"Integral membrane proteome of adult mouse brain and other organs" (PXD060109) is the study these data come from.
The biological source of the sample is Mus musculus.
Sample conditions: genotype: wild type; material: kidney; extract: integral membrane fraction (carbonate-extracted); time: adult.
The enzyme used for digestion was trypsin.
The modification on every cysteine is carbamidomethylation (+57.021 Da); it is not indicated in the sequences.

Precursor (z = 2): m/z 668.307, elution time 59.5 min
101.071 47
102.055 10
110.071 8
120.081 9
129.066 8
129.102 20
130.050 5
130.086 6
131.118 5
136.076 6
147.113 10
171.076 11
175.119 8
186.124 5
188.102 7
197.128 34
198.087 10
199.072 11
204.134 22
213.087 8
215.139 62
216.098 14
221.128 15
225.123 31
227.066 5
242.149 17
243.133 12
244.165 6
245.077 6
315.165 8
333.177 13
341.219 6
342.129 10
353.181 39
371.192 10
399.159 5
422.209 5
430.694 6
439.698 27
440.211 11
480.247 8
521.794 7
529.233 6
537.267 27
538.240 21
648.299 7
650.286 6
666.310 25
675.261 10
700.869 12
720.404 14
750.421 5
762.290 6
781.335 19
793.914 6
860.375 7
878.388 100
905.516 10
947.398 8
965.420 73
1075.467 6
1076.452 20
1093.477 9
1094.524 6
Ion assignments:
imm(Q)	101.071
a1	102.055
imm(F)	120.081
y1-H2O	129.102
y1-NH3	130.086
y1	147.113
y2-H2O	186.124
int(QS-CO)	188.102
int(QS-H2O)	198.087
y2	204.134
int(PD)	213.087
a2	215.139
int(QS)	216.098
b2-H2O	225.123
int(DE-H2O)	227.066
int(LQ)	242.149
b2	243.133
int(DE)	245.077
y3-H2O	315.165
y3	333.177
int(PDE)	342.129
b3-H2O	353.181
b3	371.192
y8-H2O^2	430.694
y8^2	439.698
b4-H2O	440.211
y4	480.247
y5	537.267
y10-H2O^2	538.240
y6-H2O	648.299
y6	666.310
int(PDEGFE)	675.261
y7	781.335
y8-H2O	860.375
y8	878.388
y9	965.420
y10-H2O	1075.467
y10-NH3	1076.452
y10	1093.477
Match: ELQSPDEGFEGK, 0.99
Mods: none
Calculated monoisotopic mass: 1334.5990 Da
Order taken from the database: E1-L2